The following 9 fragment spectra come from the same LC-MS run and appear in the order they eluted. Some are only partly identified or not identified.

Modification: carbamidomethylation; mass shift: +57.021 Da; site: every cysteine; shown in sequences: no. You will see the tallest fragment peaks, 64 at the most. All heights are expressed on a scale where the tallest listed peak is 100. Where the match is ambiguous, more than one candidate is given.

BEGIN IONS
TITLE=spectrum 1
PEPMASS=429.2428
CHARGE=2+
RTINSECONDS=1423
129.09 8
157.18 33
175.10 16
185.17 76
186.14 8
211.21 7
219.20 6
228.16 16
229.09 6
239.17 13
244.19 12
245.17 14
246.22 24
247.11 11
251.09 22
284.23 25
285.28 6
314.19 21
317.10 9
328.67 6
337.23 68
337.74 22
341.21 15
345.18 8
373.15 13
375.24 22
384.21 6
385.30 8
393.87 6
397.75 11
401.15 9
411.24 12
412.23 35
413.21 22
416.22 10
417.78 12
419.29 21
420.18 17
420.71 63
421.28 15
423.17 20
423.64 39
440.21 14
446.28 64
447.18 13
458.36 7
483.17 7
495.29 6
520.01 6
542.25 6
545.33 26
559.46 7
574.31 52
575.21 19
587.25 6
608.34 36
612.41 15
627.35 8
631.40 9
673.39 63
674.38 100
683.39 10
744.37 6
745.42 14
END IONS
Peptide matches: {"LAVQAEAR": 0.98}
Ions assigned: 157.18 (a2) | 175.10 (y1) | 185.17 (b2) | 228.16 (y2-H2O) | 246.22 (y2) | 284.23 (b3) | 337.23 (y6²⁺) | 375.24 (y3) | 384.21 (a4) | 412.23 (b4) | 420.71 (precursor-H2O²⁺) | 446.28 (y4) | 447.18 (y4 iso1) | 574.31 (y5) | 575.21 (y5 iso1) | 612.41 (b6) | 673.39 (y6) | 683.39 (b7) | 744.37 (y7)

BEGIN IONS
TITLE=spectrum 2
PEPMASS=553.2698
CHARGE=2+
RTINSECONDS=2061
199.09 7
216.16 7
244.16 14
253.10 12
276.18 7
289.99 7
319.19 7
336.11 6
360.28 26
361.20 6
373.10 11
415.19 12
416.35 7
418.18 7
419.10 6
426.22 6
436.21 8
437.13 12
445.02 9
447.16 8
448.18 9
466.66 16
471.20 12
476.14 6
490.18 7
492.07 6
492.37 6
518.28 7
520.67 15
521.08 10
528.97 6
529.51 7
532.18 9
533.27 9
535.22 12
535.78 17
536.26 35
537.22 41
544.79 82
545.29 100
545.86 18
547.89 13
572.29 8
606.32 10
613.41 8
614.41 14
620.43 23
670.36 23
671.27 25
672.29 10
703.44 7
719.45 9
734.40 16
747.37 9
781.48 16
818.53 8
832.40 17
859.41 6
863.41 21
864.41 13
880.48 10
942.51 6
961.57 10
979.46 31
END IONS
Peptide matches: unknown

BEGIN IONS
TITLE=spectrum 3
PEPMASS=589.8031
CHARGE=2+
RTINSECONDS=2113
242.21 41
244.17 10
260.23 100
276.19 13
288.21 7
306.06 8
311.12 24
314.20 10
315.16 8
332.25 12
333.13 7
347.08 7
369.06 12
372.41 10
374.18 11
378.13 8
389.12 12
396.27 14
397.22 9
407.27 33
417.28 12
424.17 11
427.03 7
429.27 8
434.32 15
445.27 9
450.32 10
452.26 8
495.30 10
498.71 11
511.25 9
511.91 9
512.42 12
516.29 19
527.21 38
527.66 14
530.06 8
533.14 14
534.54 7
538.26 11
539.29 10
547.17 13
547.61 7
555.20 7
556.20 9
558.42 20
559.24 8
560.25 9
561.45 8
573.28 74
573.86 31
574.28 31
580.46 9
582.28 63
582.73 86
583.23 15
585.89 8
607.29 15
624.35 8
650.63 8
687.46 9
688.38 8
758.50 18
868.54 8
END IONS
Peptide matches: {"SEEVAFVELR": 0.30}
Ions assigned: 288.21 (y2) | 332.25 (y5²⁺) | 445.27 (b4) | 516.29 (y4 or b5)

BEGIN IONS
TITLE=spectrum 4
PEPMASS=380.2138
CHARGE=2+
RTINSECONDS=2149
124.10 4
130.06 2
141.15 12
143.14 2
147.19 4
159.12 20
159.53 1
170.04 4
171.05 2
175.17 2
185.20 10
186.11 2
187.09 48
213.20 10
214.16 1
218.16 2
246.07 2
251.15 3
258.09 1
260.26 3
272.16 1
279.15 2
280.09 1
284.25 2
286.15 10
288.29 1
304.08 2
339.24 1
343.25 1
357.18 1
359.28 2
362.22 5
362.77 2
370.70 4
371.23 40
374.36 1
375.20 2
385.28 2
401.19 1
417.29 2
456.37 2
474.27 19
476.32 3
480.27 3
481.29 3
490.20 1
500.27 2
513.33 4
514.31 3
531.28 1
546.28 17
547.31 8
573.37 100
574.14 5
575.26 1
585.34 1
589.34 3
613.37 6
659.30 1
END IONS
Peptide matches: {"GEVDVLK": 0.75}
Ions assigned: 147.19 (y1) | 159.12 (a2) | 187.09 (b2) | 260.26 (y2) | 286.15 (b3) | 359.28 (y3) | 371.23 (precursor-H2O²⁺) | 474.27 (y4) | 500.27 (b5) | 573.37 (y5) | 613.37 (b6)

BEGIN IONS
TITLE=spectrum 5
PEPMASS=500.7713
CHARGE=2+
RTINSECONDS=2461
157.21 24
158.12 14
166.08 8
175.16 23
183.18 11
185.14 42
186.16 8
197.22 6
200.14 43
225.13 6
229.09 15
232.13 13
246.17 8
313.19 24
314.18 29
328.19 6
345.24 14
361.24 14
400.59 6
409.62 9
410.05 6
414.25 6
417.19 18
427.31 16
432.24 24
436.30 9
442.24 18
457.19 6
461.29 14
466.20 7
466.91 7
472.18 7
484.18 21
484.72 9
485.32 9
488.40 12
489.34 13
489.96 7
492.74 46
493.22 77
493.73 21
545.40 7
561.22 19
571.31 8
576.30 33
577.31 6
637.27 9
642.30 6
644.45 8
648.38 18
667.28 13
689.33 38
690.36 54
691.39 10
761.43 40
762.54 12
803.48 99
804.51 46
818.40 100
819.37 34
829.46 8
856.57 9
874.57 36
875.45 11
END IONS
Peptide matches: no confident match

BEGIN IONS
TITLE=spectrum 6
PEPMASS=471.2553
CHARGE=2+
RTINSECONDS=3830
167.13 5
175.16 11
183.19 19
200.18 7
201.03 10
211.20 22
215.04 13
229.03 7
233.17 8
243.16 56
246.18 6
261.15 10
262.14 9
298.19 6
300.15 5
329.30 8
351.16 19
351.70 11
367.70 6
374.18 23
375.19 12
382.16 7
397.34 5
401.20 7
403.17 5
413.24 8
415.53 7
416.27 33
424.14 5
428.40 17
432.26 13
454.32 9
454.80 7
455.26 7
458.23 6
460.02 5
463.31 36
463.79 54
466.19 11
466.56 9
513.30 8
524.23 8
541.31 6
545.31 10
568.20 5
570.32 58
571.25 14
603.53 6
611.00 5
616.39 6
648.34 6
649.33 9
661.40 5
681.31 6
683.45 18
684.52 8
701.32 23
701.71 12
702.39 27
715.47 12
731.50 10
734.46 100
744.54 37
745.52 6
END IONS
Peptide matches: unknown

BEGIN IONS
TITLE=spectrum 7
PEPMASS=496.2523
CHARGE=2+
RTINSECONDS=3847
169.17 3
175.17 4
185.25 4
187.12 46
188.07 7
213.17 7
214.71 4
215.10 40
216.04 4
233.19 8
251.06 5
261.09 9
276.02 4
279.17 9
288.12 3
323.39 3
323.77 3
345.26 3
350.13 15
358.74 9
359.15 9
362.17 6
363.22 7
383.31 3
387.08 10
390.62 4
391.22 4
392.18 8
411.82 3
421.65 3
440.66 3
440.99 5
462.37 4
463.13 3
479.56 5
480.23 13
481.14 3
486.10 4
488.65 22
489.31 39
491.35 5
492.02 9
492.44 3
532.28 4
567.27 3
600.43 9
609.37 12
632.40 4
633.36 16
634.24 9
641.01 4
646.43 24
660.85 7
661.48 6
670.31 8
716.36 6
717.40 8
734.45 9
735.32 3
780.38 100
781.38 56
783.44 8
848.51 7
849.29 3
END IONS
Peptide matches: none found

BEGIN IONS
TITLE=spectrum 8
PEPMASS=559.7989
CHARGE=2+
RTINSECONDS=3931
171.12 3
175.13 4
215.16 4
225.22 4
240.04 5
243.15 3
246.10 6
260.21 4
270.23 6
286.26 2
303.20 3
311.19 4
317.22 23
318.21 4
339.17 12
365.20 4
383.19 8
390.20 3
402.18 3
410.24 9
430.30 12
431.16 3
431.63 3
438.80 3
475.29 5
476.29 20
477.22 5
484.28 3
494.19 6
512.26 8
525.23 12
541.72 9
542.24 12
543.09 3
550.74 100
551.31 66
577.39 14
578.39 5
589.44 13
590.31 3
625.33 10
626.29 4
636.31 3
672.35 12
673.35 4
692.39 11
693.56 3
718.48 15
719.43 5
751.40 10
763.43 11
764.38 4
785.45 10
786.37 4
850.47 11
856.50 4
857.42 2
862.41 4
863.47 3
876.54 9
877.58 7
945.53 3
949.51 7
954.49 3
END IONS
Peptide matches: {"QQVADFIAAR": 0.99}
Ions assigned: 175.13 (y1) | 240.04 (b2-NH3) | 246.10 (y2) | 317.22 (y3) | 339.17 (b3-NH3) | 410.24 (b4-NH3) | 430.30 (y4) | 431.16 (y4 iso1) | 525.23 (b5-NH3) | 542.24 (b5) | 543.09 (b5 iso1) | 550.74 (precursor-H2O²⁺) | 577.39 (y5) | 578.39 (y5 iso1) | 672.35 (b6-NH3) | 673.35 (b6-NH3 iso1) | 692.39 (y6) | 693.56 (y6 iso1) | 763.43 (y7) | 764.38 (y7 iso1) | 785.45 (b7-NH3) | 786.37 (b7-NH3 iso1) | 856.50 (b8-NH3) | 857.42 (b8-NH3 iso1) | 862.41 (y8) | 863.47 (y8 iso1)

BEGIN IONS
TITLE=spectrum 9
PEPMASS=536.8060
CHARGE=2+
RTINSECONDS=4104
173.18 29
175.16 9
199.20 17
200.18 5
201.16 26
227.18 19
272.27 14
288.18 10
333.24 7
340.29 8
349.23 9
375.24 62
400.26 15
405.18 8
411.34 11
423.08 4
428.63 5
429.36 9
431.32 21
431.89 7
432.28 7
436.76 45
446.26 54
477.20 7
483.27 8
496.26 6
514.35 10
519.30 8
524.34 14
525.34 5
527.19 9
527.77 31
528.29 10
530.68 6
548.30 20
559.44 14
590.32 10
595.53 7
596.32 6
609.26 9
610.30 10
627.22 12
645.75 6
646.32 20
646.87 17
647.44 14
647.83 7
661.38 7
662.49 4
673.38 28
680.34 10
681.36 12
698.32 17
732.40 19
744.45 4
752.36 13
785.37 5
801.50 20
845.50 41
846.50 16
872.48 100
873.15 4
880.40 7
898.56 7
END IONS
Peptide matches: {"GLAQLASVTGR": 0.50, "AVAASNALVTR": 0.05}
The evidence is split between these peptides.
Ions assigned (first sequence): 175.16 (y1) | 333.24 (y3) | 483.27 (b5) | 519.30 (y5) | 527.77 (precursor-H2O²⁺) | 590.32 (y6) | 880.40 (b10-H2O) | 898.56 (b10)

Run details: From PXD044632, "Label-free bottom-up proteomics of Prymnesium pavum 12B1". The material is from Prymnesium parvum. Sample details: strain: 12B1; material: lyophilized cell pellet; extract: tryptic peptides (urea/SDS lysate). The proteins had been digested by trypsin. Which instrument and fragmentation? Orbitrap Fusion and CID. Fragment m/z values are accurate only to about 0.5.